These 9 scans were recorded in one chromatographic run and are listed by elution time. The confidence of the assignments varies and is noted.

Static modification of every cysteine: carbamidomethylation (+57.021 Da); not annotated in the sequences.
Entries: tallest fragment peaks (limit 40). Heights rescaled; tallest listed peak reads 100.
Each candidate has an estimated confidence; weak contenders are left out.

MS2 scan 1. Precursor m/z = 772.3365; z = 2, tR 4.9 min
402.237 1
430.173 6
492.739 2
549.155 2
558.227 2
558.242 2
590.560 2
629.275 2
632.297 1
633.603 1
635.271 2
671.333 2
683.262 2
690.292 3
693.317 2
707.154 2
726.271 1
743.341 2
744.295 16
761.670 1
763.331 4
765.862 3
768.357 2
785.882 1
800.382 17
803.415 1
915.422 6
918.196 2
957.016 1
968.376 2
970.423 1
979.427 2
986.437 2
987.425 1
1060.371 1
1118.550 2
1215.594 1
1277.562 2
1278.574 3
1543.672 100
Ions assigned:
y8 800.382
b7 744.295
y9 915.422
precursor-H2O++ 763.331
b14-H2O++ 690.292
b6 629.275
Likeliest peptide: DDLPSTDDSGSGLHK
Reliability: low, 60%

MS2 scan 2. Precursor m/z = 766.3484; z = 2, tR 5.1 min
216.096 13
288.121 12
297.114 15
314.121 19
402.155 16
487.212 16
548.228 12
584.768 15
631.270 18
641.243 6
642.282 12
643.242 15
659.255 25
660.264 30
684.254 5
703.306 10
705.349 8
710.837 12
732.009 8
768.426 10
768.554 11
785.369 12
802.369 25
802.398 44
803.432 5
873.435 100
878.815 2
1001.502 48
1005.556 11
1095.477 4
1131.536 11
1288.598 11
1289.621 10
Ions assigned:
y8 873.435
y9 1001.502
y7 802.398
b6 659.255
b4 402.155
a2 216.096
y7-NH3 785.369
y12 1288.598
y6 705.349
b6-H2O 641.243
Likeliest peptide: DQSAEQAPSDLSQR
Reliability: high, 90%
Modifications: none; Molecular formula: C60H98N20O27; Explained intensity: 50%; Bond coverage: 6 of 13

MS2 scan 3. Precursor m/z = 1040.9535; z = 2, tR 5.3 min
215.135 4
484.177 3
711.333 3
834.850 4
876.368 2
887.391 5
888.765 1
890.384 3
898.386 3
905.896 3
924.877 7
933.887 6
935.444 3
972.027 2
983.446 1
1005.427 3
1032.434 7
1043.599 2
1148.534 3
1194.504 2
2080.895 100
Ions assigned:
precursor 2080.895
b18-H2O++ 924.877
precursor-NH3++ 1032.434
b18++ 933.887
y8 887.391
y2 215.135
y19++ 1005.427
b17++ 890.384
b9 935.444
y17++ 905.896
b7 711.333
b12 1194.504
Likeliest peptide: AAQSPQQHSSGDPTEEESPV
Reliability: high, 90%
Modifications: none; Molecular formula: C84H129N25O37; Explained intensity: 87%; Bond coverage: 7 of 19

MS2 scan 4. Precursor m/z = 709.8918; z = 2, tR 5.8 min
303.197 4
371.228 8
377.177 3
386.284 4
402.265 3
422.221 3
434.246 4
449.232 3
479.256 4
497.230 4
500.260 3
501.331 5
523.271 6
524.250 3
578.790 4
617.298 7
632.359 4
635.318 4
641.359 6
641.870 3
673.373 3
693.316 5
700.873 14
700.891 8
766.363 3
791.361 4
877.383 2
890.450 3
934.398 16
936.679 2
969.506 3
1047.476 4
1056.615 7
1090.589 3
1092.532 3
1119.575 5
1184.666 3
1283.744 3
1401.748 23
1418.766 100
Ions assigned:
precursor 1418.766
precursor-H2O++ 700.891
y10 1056.615
y12++ 641.359
y5 501.331
y3 303.197
y12-H2O++ 632.359
b11-NH3++ 578.790
y4 402.265
b9-H2O++ 500.260
y11 1184.666
Likeliest peptide: HPQVQEAQVVGVK
Reliability: very high, 99%
Modifications: none; Molecular formula: C62H103N19O19; Explained intensity: 49%; Bond coverage: 6 of 12

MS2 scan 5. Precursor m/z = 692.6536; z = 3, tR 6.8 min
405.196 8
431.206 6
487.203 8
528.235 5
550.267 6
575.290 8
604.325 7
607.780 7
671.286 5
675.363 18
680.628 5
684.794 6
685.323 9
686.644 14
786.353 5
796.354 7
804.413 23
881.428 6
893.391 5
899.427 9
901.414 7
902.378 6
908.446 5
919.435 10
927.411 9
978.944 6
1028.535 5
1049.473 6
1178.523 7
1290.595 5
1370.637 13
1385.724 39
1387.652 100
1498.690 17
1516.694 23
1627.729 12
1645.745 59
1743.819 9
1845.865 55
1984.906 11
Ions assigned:
y12 1387.652
y14 1645.745
y16 1845.865
y7 804.413
y13 1516.694
y6 675.363
y13-H2O 1498.690
precursor-H2O+++ 686.644
y12-NH3 1370.637
y14-H2O 1627.729
y8 919.435
y12-H2O++ 685.323
b8 899.427
internal LEED 487.203
y3 405.196
y5 604.325
y8-H2O 901.414
b8-H2O 881.428
b4 431.206
y17-H2O++ 978.944
b7 786.353
b6-H2O 671.286
y11 1290.595
Likeliest peptide: TETVEEPLEEDEAAKEEK
Reliability: very high, 99%
Modifications: none; Molecular formula: C86H138N20O39; Explained intensity: 75%; Bond coverage: 11 of 17

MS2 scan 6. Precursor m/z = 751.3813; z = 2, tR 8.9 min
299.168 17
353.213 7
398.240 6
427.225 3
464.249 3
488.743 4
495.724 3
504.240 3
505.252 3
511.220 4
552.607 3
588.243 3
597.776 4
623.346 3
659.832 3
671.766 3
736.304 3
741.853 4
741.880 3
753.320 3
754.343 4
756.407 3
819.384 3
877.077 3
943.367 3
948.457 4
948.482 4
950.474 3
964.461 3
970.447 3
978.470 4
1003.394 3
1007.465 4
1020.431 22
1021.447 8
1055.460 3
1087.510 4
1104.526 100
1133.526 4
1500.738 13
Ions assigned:
y10 1104.526
b3 299.168
b4 398.240
y9 1007.465
y10-NH3 1087.510
y9-NH3++ 495.724
y9++ 504.240
Likeliest peptide: ANLVPPYQDSVGNK
Reliability: low, 60%

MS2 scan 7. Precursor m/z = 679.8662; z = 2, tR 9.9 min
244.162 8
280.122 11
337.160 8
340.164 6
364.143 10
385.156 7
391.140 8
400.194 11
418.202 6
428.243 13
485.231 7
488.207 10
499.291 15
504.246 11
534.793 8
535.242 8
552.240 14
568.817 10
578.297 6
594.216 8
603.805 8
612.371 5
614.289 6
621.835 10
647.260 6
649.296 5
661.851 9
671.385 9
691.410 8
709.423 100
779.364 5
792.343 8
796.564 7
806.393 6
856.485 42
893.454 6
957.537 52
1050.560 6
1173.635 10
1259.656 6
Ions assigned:
y7 709.423
y9 957.537
y8 856.485
y5 499.291
y4 428.243
y2 244.162
y10-NH3++ 534.793
y7-H2O 691.410
b5-H2O 485.231
y12 1259.656
y11-NH3++ 578.297
y6 612.371
Likeliest peptide: VSSQTFPLAPSPK
Reliability: very high, 99%
Modifications: none; Molecular formula: C62H99N15O19; Explained intensity: 54%; Bond coverage: 8 of 12

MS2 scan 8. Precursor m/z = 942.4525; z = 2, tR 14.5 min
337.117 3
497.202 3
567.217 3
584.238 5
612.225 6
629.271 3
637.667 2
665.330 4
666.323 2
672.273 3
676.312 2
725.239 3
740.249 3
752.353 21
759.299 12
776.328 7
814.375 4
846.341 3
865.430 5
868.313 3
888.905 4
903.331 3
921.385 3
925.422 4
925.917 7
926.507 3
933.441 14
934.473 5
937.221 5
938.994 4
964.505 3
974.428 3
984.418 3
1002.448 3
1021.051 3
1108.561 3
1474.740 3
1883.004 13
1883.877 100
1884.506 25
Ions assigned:
precursor 1883.877
y6 752.353
precursor-H2O++ 933.441
b7-NH3 759.299
b7 776.328
b6-NH3 612.225
y7 865.430
y15++ 814.375
y5 665.330
b6 629.271
b8-NH3 846.341
y8 964.505
y10 1108.561
b5-H2O 497.202
Likeliest peptide: QQNSGNFSGVISDDLFR
Reliability: high, 90%
Modifications: none; Molecular formula: C80H122N24O29; Explained intensity: 61%; Bond coverage: 7 of 16

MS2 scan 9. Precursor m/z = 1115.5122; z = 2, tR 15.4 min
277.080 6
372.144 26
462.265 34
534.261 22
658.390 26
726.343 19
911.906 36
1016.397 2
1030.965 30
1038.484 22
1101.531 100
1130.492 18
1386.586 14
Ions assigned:
y10 1101.531
y4 462.265
y6 658.390
b7 726.343
b13 1386.586
Likeliest peptide: AVSSFFSGSCVPCADPVAFPK
Reliability: high, 90%
Modifications: only the fixed ones; Molecular formula: C100H148N24O30S2; Explained intensity: 54%; Bond coverage: 5 of 20

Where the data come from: The biological source of the sample is Mus musculus. Sample details: method: nanoLC-MS/MS, timsTOF Pro. Proteins were digested with trypsin.